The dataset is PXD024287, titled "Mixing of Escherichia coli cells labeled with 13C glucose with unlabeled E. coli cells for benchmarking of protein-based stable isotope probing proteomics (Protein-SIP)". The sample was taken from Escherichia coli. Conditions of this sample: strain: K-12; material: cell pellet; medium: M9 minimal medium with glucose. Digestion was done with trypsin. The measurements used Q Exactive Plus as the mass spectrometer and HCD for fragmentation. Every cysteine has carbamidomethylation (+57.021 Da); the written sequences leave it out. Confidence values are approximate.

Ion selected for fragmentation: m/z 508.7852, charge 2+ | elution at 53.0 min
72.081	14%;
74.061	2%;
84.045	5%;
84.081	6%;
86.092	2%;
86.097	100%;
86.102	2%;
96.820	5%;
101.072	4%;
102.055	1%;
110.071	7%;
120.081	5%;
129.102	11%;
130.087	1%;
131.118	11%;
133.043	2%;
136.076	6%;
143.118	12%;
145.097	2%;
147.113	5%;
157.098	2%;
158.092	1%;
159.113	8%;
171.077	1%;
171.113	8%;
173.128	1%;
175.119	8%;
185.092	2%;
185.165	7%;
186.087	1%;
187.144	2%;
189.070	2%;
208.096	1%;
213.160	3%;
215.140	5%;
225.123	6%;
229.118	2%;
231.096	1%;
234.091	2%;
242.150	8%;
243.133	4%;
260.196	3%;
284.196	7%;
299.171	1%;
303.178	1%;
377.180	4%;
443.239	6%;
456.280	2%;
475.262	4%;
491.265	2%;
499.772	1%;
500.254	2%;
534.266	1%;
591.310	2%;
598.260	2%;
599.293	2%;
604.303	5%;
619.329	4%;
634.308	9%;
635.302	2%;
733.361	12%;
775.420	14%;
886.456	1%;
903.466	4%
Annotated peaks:
147.11 → y1 +K
260.20 → y2 +L
619.33 → y5 +ETE
775.42 → y7 +GV
242.15 → b2 +IQ
299.17 → b3 +G
129.10 → y1-H2O
130.09 → y1-NH3
886.46 → y8-NH3
443.24 → y8-H2O^2
225.12 → b2-NH3
157.10 → internal GV
158.09 → internal QG-CO
186.09 → internal QG
215.14 → internal EL-CO
229.12 → internal VE
231.10 → internal ET
243.13 → internal EL
72.08 → Imm-V
74.06 → Imm-T
84.05 → Imm-E-H2O
84.08 → Imm-K-NH3
86.10 → Imm-L/I
101.07 → Imm-Q
102.06 → Imm-E
Rank 1: IQGVETELK
Estimated confidence: 0.99
Calculated mass: 1015.5550 Da
Precursor mass error: +0.9 ppm
Intensity explained: 57%
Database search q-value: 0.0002
Source protein: Colicin I receptor (cirA, P17315)
Position in protein: 528-536
Order taken from the database: I1-Q2, E5-E7